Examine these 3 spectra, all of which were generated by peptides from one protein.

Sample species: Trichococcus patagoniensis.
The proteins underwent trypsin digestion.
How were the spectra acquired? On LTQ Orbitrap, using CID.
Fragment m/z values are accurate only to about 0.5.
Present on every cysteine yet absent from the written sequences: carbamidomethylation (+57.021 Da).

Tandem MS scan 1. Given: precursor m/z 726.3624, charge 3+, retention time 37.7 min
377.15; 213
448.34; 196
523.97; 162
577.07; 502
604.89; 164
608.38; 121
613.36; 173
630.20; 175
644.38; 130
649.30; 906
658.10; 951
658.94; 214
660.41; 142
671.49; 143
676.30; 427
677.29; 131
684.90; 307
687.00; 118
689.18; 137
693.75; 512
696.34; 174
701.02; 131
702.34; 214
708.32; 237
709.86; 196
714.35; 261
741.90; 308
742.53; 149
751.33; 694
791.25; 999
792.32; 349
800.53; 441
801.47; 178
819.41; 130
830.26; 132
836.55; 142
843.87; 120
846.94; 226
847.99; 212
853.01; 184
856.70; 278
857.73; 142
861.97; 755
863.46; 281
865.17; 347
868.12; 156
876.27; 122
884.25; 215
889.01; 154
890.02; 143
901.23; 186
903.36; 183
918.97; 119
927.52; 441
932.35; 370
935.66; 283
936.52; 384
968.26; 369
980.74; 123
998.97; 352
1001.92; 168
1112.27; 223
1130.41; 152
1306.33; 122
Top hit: EIAETKMVDLNAADVEAAMR
Match probability: 0.99
Other possibilities: nothing close
Fragment matches:
y3	377.15
y4	448.34
y5	577.07
y6	676.30
y7	791.25
y10²⁺	523.97
y16²⁺	868.12
y17²⁺	932.35
y18²⁺	968.26
b10	1130.41
b12²⁺	658.10
b13²⁺	693.75
b14²⁺	751.33
b15²⁺	800.53
b16²⁺	865.17
b17²⁺	901.23
b18²⁺	936.52
b19²⁺	1001.92
b8-H2O	884.25
b12-H2O²⁺	649.30
b13-H2O²⁺	684.90
b18-H2O²⁺	927.52
y6 isotope	677.29
y7 isotope	792.32

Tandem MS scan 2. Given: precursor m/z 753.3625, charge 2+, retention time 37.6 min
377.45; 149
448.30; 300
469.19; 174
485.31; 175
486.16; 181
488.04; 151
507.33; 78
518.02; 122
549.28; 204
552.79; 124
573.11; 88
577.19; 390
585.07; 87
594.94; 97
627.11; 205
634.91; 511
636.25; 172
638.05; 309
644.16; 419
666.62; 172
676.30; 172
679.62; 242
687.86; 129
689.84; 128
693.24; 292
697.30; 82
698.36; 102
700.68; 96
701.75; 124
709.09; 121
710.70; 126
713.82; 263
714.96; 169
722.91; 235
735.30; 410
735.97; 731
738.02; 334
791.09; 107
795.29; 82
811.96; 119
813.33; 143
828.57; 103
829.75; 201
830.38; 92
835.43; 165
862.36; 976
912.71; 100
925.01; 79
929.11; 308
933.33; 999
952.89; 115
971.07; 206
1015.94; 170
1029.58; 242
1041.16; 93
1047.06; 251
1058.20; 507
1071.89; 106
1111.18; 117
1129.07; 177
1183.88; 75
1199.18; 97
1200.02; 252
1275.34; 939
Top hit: MVDLNAADVEAAMR
Match probability: 0.99
Other possibilities: nothing close
Fragment matches:
y4	448.30
y5	577.19
y6	676.30
y7	791.09
y8	862.36
y9	933.33
y12	1275.34
y12²⁺	638.05
y13²⁺	687.86
b5	573.11
b6	644.16
b8	830.38
b9	929.11
b10	1058.20
b6-NH3	627.11
b7-H2O	697.30

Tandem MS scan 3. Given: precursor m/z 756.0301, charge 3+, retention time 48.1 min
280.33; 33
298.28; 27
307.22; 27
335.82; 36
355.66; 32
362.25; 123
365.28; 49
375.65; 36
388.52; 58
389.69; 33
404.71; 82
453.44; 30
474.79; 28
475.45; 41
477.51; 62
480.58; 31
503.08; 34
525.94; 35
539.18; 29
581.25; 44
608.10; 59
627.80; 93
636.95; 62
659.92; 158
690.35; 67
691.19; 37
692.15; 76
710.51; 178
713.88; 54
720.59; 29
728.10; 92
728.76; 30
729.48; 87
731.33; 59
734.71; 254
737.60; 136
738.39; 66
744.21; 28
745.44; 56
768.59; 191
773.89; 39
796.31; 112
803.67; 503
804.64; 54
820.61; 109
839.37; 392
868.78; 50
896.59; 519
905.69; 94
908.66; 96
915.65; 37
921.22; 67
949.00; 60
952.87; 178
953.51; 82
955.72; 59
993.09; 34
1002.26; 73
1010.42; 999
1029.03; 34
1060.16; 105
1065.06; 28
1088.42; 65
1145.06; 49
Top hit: M(+15.99)VDLNAADVEAAMRMVEGTAR
Match probability: 0.99
Other possibilities: nothing close
Fragment matches:
y14²⁺	768.59
y15²⁺	803.67
y16²⁺	839.37
y17²⁺	896.59
y18²⁺	952.87
y19²⁺	1010.42
y20²⁺	1060.16
b3	362.25
b4	475.45
b7	731.33
y7-H2O	745.44

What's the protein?
Large ribosomal subunit protein uL11 (rplK, A0A2T5IJA7).

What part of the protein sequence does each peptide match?
EIAETKMVDLNAADVEAAMR (107-126), MVDLNAADVEAAMR (113-126), MVDLNAADVEAAMRMVEGTAR (113-133).

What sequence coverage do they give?
Coverage 19% (27/141 residues).